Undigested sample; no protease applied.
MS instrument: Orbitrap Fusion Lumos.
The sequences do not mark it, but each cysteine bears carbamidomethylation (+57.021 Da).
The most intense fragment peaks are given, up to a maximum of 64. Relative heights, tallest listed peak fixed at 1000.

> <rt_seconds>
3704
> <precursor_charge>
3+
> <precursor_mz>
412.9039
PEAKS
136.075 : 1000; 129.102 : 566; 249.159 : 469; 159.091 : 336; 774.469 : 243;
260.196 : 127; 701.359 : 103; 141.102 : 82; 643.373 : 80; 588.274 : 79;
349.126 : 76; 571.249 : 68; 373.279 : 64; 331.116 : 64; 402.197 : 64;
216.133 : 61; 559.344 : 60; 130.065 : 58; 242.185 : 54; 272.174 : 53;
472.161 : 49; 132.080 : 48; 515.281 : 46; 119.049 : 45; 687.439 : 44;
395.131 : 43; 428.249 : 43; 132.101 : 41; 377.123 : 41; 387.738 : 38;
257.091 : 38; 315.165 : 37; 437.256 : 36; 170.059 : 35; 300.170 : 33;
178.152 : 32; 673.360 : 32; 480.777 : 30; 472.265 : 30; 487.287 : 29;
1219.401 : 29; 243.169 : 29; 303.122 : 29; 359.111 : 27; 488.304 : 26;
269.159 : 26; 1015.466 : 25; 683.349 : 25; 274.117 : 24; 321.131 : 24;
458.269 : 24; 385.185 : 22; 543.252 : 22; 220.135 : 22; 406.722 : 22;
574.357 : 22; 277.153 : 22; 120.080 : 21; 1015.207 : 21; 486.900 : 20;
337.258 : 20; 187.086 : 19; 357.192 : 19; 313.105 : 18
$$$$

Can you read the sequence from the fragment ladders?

The precursor appears at m/z 412.9039 with charge 3+; its neutral mass is 1235.690 Da.

y series, reading in from the C-terminus, initial value water plus a proton (19.018):
y1 132.101: +113.083 = L/I
y2 260.196: +128.095 = K
y3 373.279: +113.083 = L/I
y4 488.304: +115.025 = D
y5 559.344: +71.040 = A
y6 687.439: +128.095 = K
y7 774.469: +87.030 = S
Interval from the last y ion to the full peptide (MH+): 462.23 = a stretch of undetermined residues

Reading, N- to C-terminus: [462.23 Da]SKADLKL (unresolved stretches are given as masses). Any L could be I.

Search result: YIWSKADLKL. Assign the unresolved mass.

462.23 Da is YIW, whose residues add up to 462.227.
Peptide mass: 1235.691 Da (calculated).

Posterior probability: 99%
Assigned peaks:
y1+ 132.101
imm. Y 136.075
imm. W 159.091
int SK 216.133
y2-H2O+ 242.185
y2-NH3+ 243.169
a2+ 249.159
y2+ 260.196
int IW-CO 272.174
int WS 274.117
b2+ 277.153
int IW 300.170
int KAD 315.165
y3+ 373.279
y7++ 387.738
int SKAD 402.197
int KADL 428.249
y8-NH3++ 472.265
y8++ 480.777
y4+ 488.304
y5+ 559.344
y6+ 687.439
y7+ 774.469